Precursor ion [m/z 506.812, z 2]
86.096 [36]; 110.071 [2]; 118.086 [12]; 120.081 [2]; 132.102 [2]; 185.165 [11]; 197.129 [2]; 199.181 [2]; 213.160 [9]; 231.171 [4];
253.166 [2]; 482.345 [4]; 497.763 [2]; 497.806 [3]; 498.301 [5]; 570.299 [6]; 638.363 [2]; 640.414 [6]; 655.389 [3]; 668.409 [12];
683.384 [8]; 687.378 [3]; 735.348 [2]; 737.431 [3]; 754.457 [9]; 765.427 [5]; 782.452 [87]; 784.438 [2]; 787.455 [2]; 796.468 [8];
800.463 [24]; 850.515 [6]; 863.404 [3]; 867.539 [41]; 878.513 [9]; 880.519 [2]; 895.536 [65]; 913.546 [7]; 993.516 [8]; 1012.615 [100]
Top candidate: VLLRGENLV
Chance of being right: 99%
Modifications: none
Chemical formula: C45H81N13O13
Explained intensity: 87%
Precursor neutral mass: 1011.609 Da
Order taken from the database: G5-E6
Peak annotations:
ion	m/z
immonium L/I	86.096
y1	118.086
a2	185.165
b2	213.160
y2	231.171
b4	482.345
precursor-H2O++	497.806
precursor-NH3++	498.301
a6	640.414
b6	668.409
y6	687.378
a7	754.457
b7-NH3	765.427
b7	782.452
y7	800.463
a8	867.539
b8-NH3	878.513
b8	895.536
y8	913.546
precursor	1012.615

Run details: The analysed material came from Homo sapiens. Recorded for this sample: run type: fraction series; strain: SK-N-MC expressing HLA-A*02:01; material: cells; health: Ewing sarcoma; treatment: untreated; extract: HLA class I peptides (bb7.2 immunoprecipitation); fraction: 1. Peptides analyzed as is, no protease digest. MS/MS acquired on Orbitrap Fusion.